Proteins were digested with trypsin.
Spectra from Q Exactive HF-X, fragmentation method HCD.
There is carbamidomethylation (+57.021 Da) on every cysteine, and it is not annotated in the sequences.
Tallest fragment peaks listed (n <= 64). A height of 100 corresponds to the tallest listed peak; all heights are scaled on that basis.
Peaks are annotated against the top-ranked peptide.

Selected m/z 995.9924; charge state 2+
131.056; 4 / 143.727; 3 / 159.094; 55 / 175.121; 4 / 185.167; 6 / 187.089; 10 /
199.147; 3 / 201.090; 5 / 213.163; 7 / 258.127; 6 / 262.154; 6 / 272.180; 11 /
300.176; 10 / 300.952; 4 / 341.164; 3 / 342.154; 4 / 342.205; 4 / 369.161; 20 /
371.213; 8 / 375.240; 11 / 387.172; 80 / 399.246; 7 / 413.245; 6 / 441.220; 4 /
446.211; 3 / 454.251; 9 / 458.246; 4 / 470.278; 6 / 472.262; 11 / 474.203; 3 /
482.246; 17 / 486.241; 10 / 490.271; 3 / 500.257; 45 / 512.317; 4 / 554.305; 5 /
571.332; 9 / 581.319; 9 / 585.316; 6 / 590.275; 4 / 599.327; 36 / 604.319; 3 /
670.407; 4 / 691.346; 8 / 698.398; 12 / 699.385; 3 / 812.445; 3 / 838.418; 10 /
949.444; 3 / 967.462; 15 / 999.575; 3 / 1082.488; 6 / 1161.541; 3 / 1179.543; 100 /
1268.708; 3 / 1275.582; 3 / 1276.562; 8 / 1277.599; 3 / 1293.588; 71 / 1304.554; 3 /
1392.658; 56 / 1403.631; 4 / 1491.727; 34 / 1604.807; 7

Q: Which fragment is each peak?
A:
y10	1179.543
b3	387.172
y11	1293.588
y12	1392.658
Imm-W	159.094
b4	500.257
b5	599.327
y13	1491.727
b3-H2O	369.161
b4-H2O	482.246
y8	967.462
b6	698.398
y4-H2O	472.262
int. WI-CO	272.180
y3	375.240
y7	838.418
int. WI	300.176
a5	571.332
b5-H2O	581.319
int. AWI	371.213
y11-NH3	1276.562
y6	691.346
int. WIV	399.246
y14	1604.807
int. IV	213.163
int. AW	258.127
y9	1082.488
y2	262.154
int. IV-CO	185.167
b2	201.090
y10^2+	590.275
y1	175.121
b7	812.445
y4	490.271
int. VV	199.147
y10-H2O	1161.541
y11-H2O	1275.582
y5	604.319
y8-H2O	949.444

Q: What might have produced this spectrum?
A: EAWIVVNPDEFSNDISR
Assignment confidence: 99%

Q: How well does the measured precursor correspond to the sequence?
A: A theoretical m/z of 995.9789 puts the error at +13.6 ppm.

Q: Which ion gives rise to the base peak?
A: Identity of m/z 1179.543: y10 - the last 10 residues (PDEFSNDISR), charge 1+.